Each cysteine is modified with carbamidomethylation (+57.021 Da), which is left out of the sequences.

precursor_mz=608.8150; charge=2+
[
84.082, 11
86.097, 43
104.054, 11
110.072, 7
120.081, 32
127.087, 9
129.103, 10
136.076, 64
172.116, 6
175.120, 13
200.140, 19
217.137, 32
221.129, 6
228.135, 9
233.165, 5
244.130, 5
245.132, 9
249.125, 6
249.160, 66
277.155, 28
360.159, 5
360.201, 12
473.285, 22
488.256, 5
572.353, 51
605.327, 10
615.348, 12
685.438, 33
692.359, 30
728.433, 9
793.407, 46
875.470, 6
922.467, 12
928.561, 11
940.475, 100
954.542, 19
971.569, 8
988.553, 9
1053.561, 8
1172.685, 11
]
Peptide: YLFTSSELTR, probability 0.99
Molecular formula: C55H85N13O18
Calculated mass: 1215.6136 Da
Precursor mass error: +1.6 ppm
Matched intensity: 57%
Bonds covered: 6 of 9
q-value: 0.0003
Residues whose order the peaks leave open: S6-T9
Ions assigned:
[
84.082, 11 <?>
86.097, 43 <immonium L/I>
104.054, 11 <?>
110.072, 7 <?>
120.081, 32 <immonium F>
127.087, 9 <?>
129.103, 10 <?>
136.076, 64 <immonium Y>
172.116, 6 <?>
175.120, 13 <y1>
200.140, 19 <?>
217.137, 32 <?>
221.129, 6 <FT-CO internal>
228.135, 9 <?>
233.165, 5 <?>
244.130, 5 <?>
245.132, 9 <?>
249.125, 6 <FT internal>
249.160, 66 <a2>
277.155, 28 <b2>
360.159, 5 <?>
360.201, 12 <?>
473.285, 22 <?>
488.256, 5 <?>
572.353, 51 <?>
605.327, 10 <y5>
615.348, 12 <?>
685.438, 33 <?>
692.359, 30 <y6>
728.433, 9 <?>
793.407, 46 <y7>
875.470, 6 <?>
922.467, 12 <y8-H2O>
928.561, 11 <?>
940.475, 100 <y8>
954.542, 19 <?>
971.569, 8 <?>
988.553, 9 <?>
1053.561, 8 <y9>
1172.685, 11 <?>
]

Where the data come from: Sample source (organism): Enterobacter cloacae. Sample details: strain: ATCC 23355; material: cell lysate; extract: streptavidin enrichment of click-labelled proteins. Proteolysis was carried out with trypsin. Data were collected on Q Exactive Plus. Note that fragments of known charge are reported as if singly charged.